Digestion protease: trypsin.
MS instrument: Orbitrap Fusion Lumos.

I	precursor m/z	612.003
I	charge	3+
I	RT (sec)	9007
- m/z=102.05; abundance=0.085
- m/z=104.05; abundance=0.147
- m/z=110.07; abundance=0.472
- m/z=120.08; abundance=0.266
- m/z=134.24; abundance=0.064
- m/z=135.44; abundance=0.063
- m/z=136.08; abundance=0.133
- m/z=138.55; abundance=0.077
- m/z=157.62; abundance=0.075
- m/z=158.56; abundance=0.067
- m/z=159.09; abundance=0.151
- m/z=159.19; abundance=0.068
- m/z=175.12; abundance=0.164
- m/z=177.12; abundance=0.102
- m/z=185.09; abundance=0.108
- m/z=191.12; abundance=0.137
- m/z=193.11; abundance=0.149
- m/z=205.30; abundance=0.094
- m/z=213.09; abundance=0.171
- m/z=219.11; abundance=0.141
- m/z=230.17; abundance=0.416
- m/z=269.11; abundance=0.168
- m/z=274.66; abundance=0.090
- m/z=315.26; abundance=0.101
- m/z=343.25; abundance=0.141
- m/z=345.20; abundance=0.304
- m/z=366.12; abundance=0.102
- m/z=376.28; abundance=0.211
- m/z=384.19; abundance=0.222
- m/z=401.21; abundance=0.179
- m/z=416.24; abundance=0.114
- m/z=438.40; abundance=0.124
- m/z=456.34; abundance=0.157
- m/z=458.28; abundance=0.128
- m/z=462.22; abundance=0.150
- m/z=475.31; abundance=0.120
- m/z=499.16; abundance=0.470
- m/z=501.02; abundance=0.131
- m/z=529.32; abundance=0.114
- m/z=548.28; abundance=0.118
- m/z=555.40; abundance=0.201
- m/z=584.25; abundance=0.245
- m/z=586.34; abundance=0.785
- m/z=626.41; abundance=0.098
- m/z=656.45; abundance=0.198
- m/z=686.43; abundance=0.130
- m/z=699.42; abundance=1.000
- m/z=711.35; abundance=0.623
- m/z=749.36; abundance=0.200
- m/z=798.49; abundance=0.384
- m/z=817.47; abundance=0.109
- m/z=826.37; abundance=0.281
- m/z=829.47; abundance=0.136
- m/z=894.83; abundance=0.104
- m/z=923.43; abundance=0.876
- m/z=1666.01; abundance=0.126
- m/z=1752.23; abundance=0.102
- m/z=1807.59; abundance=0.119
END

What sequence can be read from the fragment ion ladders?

The uncharged mass of the precursor at m/z 612.003 (3+) is 1832.987 Da.

y ions in order from the C-terminus, measured from water plus a proton (19.018):
y1 175.12: +156.10 = R
y3 401.21: +226.09 = a gap consistent with E + P
y4 548.28: +147.07 = F
y5 711.35: +163.07 = Y
y6 826.37: +115.02 = D
y7 923.43: +97.06 = P
Subtracting the last y ion from MH+: 910.56 = an unresolved gap

b-ion series, N-terminus onward, starting at 1.007 (a proton):
b1 345.20: +344.19 = D with the terminal +229.16
b2 458.28: +113.08 = L/I
b3 586.34: +128.06 = Q
b4 699.42: +113.08 = L/I
b5 798.49: +99.07 = V

Joining the ladders at b 798.49 and y 923.43: 113.08 = L/I

From these steps alone: (tmt)-DLQLVLPDYF<226.09>R. Mass does not tell L from I, so L stands for either.

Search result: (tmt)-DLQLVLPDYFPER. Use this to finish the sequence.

PE weighs 226.095, for the gap of 226.09.
The whole peptide comes to 1832.988 Da, against 1832.987 measured.

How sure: high
Fragment matches:
* 102.05 = Imm-E
* 120.08 = Imm-F
* 136.08 = Imm-Y
* 175.12 = y1+
* 185.09 = internal PD-CO
* 213.09 = internal PD
* 230.17 = cleaved tag
* 345.20 = b1+
* 384.19 = y3-NH3+
* 401.21 = y3+
* 458.28 = b2+
* 462.22 = y7++
* 548.28 = y4+
* 586.34 = b3+
* 699.42 = b4+
* 711.35 = y5+
* 798.49 = b5+
* 826.37 = y6+
* 923.43 = y7+